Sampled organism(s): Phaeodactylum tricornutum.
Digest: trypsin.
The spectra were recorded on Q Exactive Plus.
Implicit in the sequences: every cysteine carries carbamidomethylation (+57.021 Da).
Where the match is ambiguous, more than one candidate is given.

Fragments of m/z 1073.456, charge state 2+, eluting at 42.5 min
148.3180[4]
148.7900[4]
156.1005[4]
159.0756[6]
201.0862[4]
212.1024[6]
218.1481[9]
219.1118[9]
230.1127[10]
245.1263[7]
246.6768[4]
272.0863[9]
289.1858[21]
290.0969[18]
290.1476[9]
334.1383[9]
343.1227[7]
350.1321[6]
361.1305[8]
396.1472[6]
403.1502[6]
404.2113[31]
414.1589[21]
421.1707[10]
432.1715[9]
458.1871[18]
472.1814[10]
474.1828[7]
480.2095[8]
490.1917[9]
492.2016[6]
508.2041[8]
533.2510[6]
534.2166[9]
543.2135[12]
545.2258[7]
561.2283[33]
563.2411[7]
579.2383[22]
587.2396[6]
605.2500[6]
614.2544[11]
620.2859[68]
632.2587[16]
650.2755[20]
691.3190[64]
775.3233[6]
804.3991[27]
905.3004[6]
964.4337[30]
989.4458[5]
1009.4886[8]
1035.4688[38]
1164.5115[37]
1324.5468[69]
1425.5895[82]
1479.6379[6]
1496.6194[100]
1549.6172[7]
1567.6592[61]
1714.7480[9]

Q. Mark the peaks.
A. int(AS) = 159.08, int(EA) = 201.09, b3-18 = 212.10, y2 = 218.15, int(FA) = 219.11, b3 = 230.11, int(SSD-18) = 272.09, y3 = 289.19, int(SSD) = 290.10, int(FAA) = 290.15, int(DFA) = 334.14, int(SDF) = 350.13, int(ASSD) = 361.13, y4 = 404.21, b5-18 = 414.16, int(SDFA) = 421.17, b5 = 432.17, y5 = 533.25, b6-18 = 561.23, b6 = 579.24, y6 = 620.29, b7-18 = 632.26, b7 = 650.28, y7 = 691.32, y15-18(2+) = 775.32, y8 = 804.40, y9 = 964.43, y10 = 1035.47, y11 = 1164.51, y12 = 1324.55, y13 = 1425.59, y14 = 1496.62, y15 = 1567.66, y16 = 1714.75

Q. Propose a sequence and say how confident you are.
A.
* AASSDFAATCEACIASEDAAK | 0.99